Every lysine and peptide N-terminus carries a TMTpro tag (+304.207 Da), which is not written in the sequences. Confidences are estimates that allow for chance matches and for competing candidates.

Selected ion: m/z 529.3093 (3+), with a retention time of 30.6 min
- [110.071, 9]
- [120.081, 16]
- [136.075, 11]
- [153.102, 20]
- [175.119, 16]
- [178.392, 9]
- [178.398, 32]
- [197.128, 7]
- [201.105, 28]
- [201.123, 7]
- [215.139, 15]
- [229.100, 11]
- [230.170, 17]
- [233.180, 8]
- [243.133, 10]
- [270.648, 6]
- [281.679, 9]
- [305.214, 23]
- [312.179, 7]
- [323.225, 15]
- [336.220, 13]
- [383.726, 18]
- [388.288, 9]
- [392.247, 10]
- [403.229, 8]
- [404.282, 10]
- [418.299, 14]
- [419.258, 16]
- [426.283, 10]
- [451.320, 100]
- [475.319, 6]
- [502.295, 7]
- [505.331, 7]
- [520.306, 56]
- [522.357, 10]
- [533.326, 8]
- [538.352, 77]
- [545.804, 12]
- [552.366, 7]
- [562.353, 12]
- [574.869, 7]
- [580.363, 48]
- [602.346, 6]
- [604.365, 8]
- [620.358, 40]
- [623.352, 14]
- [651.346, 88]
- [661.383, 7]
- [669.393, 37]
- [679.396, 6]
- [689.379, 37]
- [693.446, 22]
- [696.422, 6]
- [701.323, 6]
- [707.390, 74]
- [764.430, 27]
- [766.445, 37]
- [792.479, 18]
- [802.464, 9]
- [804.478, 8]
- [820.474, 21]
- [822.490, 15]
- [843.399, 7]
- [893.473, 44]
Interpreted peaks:
y1 451.320
b3 651.346
b2 520.306
y2 580.363
b5 893.473
b4 764.430
cleaved tag 305.214
y3 693.446
b1 419.258
y4 822.490
a3 623.352
y2-18 562.353
y2-18^2+ 281.679
y4-18 804.478
b2-18 502.295
Best candidate: NTMIELEK
Probability: 99%
Could also be: none
Mods: only the fixed ones; Elemental formula: C57[13C]14H122N12[15N]4O21S; Calculated mass: 1584.9042 Da; Protein match: Vacuolar protein-sorting-associated protein 24 (VPS24, P36095); Observed mass: 1584.906 Da; Order taken from the database: none

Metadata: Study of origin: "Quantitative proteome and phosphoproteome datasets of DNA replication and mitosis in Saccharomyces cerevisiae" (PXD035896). The sample was prepared from Saccharomyces cerevisiae. The sample: strain: W303; material: cells; genotype: wild type; medium: YEPD (yeast extract, peptone, glucose); method: TMT isobaric labelling. Protease used: trypsin. Fragmentation | HCD.